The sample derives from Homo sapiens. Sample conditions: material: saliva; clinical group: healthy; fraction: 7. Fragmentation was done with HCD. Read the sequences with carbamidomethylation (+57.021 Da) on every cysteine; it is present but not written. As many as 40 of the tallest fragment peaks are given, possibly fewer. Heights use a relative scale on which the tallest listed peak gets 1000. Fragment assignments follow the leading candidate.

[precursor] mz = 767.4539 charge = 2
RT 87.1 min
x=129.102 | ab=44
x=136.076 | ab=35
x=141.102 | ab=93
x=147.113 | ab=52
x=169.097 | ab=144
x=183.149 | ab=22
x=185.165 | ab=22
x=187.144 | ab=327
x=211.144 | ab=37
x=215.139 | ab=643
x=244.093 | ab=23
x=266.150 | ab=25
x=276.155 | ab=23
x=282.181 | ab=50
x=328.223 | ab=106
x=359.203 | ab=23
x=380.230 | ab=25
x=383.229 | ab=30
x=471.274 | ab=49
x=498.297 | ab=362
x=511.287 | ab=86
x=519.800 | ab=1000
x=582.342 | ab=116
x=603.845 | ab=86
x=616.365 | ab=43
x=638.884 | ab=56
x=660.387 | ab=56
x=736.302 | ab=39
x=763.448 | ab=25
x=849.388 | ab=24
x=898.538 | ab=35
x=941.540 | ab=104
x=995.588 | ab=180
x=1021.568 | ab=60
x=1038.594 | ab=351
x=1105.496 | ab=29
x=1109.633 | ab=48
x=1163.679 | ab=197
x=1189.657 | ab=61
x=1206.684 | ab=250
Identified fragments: 147.113 -> y1 +K | 276.155 -> y2 +E | 941.540 -> y8 | 471.274 -> y8^2+ | 1038.594 -> y9 +P | 519.800 -> y9^2+ | 1109.633 -> y10 +A | 1206.684 -> y11 +P | 603.845 -> y11^2+ | 660.387 -> y12^2+ +L | 215.139 -> b2 +TL | 328.223 -> b3 +L | 129.102 -> y1-18 | 1021.568 -> y9-17 | 511.287 -> y9-17^2+ | 1189.657 -> y11-17 | 187.144 -> a2 | 141.102 -> internal PA-28 | 169.097 -> internal PA | 183.149 -> internal LP-28 | 211.144 -> internal LP | 266.150 -> internal PAP | 282.181 -> internal LPA
Peptide call: TLLPAPPARLQ[Deamidated]VEK
Confidence in the match: fairly high, 90%
Alternatives: TLLPAPPAR[Deamidated]LQVEK [very low, 5%]
Calculated mass: 1532.8926 Da | Backbone bonds with an ion: 7 of 13 | Organism: Homo sapiens | Order not shown by the fragments: T1-L2, P7-V12